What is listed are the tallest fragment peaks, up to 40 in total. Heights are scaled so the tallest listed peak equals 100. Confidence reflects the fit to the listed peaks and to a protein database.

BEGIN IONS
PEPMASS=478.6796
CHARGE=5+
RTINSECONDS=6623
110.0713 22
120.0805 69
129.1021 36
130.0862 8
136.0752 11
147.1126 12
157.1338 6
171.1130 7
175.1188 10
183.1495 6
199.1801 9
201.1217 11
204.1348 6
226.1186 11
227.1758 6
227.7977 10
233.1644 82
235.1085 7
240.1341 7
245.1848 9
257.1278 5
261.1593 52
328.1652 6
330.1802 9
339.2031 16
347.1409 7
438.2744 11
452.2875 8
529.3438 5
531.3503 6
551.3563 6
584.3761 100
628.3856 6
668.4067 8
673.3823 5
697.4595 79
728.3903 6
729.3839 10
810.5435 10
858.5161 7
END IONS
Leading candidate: VEKEPTAVLKDEAVVLHLTLGK
Conf.: toss-up
Fragment annotation: y1-18 at 129.1021, immonium H at 110.0713, b3-18 at 339.2031, y1 at 147.1126, a2 at 201.1217, y6 at 668.4067, y1-17 at 130.0862, y2 at 204.1348, y5 at 531.3503

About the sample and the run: Sample organism: Mus musculus. The study asks how changes in global protein synthesis rates alter protein degradation and dilution rates in mammalian cells. It combines live-cell imaging and modelling with label-free proteomics of mouse fibroblasts (NIH/3T3) and mouse embryonic stem cells (CGR8) treated with cycloheximide or DMSO vehicle. Enzyme used for proteolysis: trypsin. Instrument used: Orbitrap Exploris 480. Fragmentation used: HCD.